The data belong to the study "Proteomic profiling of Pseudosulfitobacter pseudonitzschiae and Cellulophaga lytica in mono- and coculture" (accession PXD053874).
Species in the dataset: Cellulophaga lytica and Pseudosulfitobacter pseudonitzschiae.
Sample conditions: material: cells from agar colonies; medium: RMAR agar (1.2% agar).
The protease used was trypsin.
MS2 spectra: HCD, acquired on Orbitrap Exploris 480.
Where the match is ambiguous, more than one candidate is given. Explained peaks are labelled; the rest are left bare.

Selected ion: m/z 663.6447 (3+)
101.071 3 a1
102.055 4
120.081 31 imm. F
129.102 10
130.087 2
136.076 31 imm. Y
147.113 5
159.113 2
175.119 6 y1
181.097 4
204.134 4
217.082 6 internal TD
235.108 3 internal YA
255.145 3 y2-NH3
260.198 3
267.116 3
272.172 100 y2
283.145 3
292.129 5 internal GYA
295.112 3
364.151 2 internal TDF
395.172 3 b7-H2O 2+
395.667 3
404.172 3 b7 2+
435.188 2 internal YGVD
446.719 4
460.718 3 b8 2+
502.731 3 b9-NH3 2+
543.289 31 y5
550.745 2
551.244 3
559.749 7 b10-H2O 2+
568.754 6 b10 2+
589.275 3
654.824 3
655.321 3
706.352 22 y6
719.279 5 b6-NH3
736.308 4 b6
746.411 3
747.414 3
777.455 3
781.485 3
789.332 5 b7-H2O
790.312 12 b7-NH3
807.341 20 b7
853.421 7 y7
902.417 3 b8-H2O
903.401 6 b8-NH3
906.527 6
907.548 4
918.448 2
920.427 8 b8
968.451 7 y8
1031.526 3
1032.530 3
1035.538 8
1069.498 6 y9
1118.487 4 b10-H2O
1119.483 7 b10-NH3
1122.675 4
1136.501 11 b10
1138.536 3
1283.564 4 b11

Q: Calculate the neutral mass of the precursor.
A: Applying (m/z − 1.00728) × 3 yields 1987.912 Da.

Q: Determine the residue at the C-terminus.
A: Arginine, written R.

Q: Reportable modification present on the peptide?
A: None to report.

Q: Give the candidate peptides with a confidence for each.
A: QSYHGYAITDFYGVDPR, firm

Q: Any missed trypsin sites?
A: Missed cleavages: none.